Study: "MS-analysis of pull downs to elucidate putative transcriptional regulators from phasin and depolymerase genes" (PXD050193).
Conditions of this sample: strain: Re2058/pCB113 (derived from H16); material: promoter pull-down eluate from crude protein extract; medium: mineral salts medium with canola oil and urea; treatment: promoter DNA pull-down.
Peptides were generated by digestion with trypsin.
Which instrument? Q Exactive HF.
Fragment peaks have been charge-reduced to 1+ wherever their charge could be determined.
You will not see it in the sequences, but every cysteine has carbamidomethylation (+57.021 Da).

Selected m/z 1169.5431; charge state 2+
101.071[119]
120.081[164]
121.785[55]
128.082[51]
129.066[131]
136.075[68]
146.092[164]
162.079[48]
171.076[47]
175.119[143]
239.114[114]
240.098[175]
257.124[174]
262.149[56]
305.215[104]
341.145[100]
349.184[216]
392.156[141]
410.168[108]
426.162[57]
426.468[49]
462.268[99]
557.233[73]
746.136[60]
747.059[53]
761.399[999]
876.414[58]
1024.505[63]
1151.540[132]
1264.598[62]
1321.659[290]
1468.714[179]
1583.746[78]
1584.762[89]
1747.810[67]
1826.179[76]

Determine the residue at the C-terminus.
Arginine, written R.

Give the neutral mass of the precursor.
2337.072 Da, from (m/z − 1.00728) × 2.

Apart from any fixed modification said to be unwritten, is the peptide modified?
No, nothing to report.

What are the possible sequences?
QQTSFYDFGLQFDPMAISSR
Match confidence: 99%

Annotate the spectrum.
* 761.40 = y7
* 1321.66 = y12
* 349.18 = y3
* 1468.71 = y13
* 240.10 = b2-NH3
* 257.12 = b2
* 120.08 = immonium F
* 175.12 = y1
* 1151.54 = y10
* 101.07 = a1
* 239.11 = b2-H2O
* 341.15 = b3-NH3
* 462.27 = y4
* 1584.76 = y14 M+1
* 1583.75 = y14
* 136.08 = immonium Y
* 876.41 = y8
* 426.16 = internal-FYD
* 262.15 = y2